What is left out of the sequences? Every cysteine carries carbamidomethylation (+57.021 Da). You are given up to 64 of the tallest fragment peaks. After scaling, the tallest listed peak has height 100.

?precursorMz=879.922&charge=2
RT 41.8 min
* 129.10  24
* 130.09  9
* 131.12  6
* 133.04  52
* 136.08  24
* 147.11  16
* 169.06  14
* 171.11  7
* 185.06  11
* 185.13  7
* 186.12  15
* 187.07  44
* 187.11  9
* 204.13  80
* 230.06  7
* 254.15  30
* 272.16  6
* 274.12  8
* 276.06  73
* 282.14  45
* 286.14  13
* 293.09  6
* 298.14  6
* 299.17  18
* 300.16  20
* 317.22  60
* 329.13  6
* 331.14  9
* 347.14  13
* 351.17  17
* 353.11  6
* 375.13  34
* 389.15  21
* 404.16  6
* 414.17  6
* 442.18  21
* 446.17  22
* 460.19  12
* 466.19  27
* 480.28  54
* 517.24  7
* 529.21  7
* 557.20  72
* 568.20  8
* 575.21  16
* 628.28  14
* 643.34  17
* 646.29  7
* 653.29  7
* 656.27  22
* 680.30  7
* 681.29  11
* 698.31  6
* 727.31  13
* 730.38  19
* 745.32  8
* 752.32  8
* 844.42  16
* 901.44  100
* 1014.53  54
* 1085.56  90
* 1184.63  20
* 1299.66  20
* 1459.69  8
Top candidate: EGLCDVALGNSYYLGK
Confidence in the match: 0.99
Next best: none
Modified residues: only the fixed ones | Molecular formula: C77H119N19O26S | Calculated mass: 1757.8294 Da | Intensity explained: 83% | Bonds covered: 14 of 15 | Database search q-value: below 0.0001 | From protein: Iron(III) ABC transporter, periplasmic iron-compound-binding protein (fbpA, B6EL20) | Location: 208-223 | Order not fixed by the main ion series: E1-G2
Fragment annotation: 129.10 y1-H2O; 130.09 y1-NH3; 133.04 immonium C(cam); 136.08 immonium Y; 147.11 y1; 169.06 b2-H2O; 171.11 int(GL); 185.13 int(AL); 186.12 y2-H2O; 187.07 b2; 187.11 y2-NH3; 204.13 y2; 272.16 a3; 274.12 int(LC); 276.06 int(CD); 282.14 b3-H2O; 286.14 int(DVA); 300.16 b3; 317.22 y3; 331.14 int(GLC); 375.13 int(CDV); 389.15 int(LCD); 414.17 int(SYY); 442.18 b4-H2O; 446.17 int(GLCD); 460.19 b4; 480.28 y4; 557.20 b5-H2O; 575.21 b5; 643.34 y5; 656.27 b6-H2O; 727.31 b7-H2O; 730.38 y6; 745.32 b7; 844.42 y7; 901.44 y8; 1014.53 y9; 1085.56 y10; 1184.63 y11; 1299.66 y12; 1459.69 y13

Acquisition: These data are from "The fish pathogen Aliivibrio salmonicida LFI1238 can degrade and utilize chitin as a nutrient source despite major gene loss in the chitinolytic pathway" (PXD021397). Sample source (organism): Aliivibrio salmonicida LFI1238. Experimental condition: strain: LFI1238; medium: minimal medium with 1% beta-chitin as sole carbon source; time: mid-exponential phase. Peptides were generated by digestion with trypsin. Run on Q Exactive, fragmented with HCD.